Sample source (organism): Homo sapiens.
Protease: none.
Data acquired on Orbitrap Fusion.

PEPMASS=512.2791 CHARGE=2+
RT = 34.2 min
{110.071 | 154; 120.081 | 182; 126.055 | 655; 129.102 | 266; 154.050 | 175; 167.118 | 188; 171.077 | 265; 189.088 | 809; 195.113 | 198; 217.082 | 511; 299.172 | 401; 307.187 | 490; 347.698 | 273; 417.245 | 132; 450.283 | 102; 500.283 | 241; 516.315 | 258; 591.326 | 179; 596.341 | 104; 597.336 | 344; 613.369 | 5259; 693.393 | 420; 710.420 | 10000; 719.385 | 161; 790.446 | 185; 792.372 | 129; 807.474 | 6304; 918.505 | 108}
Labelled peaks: y3 = 417.245, y4 = 516.315, y5 = 613.369, y5++ = 307.187, y6 = 710.420, y7 = 807.474, b2 = 217.082, y5-NH3 = 596.341, y6-NH3 = 693.393, y7-NH3 = 790.446, y8-H2O = 918.505, a2 = 189.088, int. PP-CO = 167.118, int. PP = 195.113, int. PPVR = 450.283
Best hit: SEPPPVREI - secure
Modified residues: none
Elemental formula: C45H74N12O15
Monoisotopic mass: 1022.5397 Da
Backbone bonds with an ion: 5 of 8
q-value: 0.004
Precursor neutral mass: 1022.544 Da